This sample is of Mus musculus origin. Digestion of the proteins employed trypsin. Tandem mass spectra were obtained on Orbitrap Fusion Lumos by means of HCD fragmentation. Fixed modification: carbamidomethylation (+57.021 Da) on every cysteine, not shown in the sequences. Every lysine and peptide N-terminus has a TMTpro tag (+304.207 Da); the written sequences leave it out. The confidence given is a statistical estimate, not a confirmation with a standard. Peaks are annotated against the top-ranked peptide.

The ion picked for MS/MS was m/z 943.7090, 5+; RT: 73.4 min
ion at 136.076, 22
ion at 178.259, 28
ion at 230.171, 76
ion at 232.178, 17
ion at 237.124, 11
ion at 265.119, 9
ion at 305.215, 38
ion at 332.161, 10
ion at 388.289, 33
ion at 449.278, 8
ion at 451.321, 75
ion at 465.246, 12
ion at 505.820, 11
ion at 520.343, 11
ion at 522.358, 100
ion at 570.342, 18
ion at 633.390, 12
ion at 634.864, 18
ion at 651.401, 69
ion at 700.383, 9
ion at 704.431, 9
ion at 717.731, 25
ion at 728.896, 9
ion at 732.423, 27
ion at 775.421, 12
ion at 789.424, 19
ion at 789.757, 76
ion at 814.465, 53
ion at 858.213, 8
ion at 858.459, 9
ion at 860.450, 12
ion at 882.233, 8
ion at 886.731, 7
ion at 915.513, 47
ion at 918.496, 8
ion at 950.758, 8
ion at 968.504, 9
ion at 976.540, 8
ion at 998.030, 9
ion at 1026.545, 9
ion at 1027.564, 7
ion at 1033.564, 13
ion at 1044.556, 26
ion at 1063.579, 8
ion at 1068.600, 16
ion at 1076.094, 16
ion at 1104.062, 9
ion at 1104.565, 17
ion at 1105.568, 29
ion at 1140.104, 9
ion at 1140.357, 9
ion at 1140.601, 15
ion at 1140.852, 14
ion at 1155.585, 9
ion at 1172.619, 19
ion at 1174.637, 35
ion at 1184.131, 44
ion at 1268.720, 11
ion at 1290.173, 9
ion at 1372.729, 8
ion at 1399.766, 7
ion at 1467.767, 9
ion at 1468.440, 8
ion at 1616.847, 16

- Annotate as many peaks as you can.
  - y(1) +K, 451.321
- y(2) +A, 522.358
- y(3) +E, 651.401
- y(4) +Y, 814.465
- y(5) +T, 915.513
- y(6) +E, 1044.556
- y(7) +Q, 1172.619
- y(9) +SL, 1372.729
- y(11) +PF, 1616.847
- y(13)++ +SK, 1068.600
- y(15)++ +PD, 1174.637
- b(1) +C, 465.246
- b(2)++ +K, 449.278
- b(3)++ +L, 505.820
- b(4)++ +E, 570.342
- b(5) +E, 1268.720
- b(5)++, 634.864
- b(6) +M, 1399.766
- b(6)++, 700.383
- b(7)++ +G, 728.896
- b(10)++ +FKD, 1076.094
- b(10)+++, 717.731
- b(12)++ +TD, 1184.131
- b(12)+++, 789.757
- b(14)++ +PD, 1290.173
- b(14)+++, 860.450
- b(16)+++ +SK, 1033.564
- y(3)-H2O, 633.390
- y(6)-H2O, 1026.545
- y(7)-NH3, 1155.585
- internal TY-CO, 237.124
- internal TY, 265.119
- internal PFS, 332.161
- internal SK, 520.343
- internal PDSK, 732.423
- internal PDSKPF, 976.540
- immonium Y, 136.076
- whole tag, 305.215

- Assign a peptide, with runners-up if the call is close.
  CKLEEMGFKDTDPDSKPFSLQETYEAK (99%)